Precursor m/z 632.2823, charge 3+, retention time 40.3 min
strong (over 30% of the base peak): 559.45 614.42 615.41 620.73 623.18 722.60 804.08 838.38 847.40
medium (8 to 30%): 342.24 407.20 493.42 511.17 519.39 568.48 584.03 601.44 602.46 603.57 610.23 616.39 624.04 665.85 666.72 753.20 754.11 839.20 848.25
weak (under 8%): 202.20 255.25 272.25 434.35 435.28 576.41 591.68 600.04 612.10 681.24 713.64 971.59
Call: SNSYLETDIDTAHKN[Deamidated]GE
Reliability: more likely than not, 70%
Runners-up: none in contention
Precursor neutral mass: 1893.825 Da
Peak annotations: 202.20 b2 | 272.25 b3-NH3 | 434.35 b4-H2O | 493.42 y9^2 | 601.44 y11^2 | 620.73 b11^2 | 665.85 y12^2 | 722.60 y13^2 | 804.08 y14^2 | 847.40 y15^2

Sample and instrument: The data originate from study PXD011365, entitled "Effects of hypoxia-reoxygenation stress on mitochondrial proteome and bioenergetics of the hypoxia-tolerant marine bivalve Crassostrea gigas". The biological source of the sample is Magallana gigas. Sample details: material: gill mitochondria. Proteins were cut into peptides with trypsin. Dissociation method: CID. Fragment tolerance: 0.5 m/z.